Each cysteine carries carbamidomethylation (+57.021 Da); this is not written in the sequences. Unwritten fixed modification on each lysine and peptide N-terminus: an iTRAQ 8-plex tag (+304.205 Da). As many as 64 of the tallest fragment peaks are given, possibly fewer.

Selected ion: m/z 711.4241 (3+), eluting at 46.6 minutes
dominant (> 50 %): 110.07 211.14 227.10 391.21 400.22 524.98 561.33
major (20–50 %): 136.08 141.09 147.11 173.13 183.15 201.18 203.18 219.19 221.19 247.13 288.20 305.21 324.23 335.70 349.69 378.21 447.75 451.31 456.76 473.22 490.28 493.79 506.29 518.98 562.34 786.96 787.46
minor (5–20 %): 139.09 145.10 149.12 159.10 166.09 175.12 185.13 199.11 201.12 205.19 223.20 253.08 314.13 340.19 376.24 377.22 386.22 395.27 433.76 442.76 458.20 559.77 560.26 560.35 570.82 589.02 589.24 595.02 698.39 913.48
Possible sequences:
- ANAHTLVEKPLIAF (99%)
Modifications: only the fixed ones; Elemental formula: C85[13C]14H162N24[15N]2O25; Calculated monoisotopic mass: 2131.2615 Da; Share of listed intensity explained: 33%; Bonds covered: 10 of 13; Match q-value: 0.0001; Organism: Penaeus vannamei; Precursor neutral mass: 2131.250 Da; Stretches of unproven order: P10-A13
Peak annotations: 110.07 imm H; 166.09 y1; 349.69 b4 2+; 376.24 b1; 391.21 b5-H2O 2+; 400.22 b5 2+; 447.75 b6-H2O 2+; 456.76 b6 2+; 490.28 b2; 506.29 b7 2+; 560.35 y5; 561.33 b3; 570.82 b8 2+; 698.39 b4; 786.96 b9 2+; 787.46 b9 2+ isotope

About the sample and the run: Sampled organism(s): Penaeus vannamei. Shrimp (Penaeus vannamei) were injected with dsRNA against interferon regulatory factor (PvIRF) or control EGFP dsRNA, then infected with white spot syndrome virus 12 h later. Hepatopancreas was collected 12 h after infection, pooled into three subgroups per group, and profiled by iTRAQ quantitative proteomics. Sample conditions: material: hepatopancreas; treatment: white spot syndrome virus infection; time: 12 h post infection. The proteins underwent trypsin digestion. The spectra were recorded on Q Exactive HF.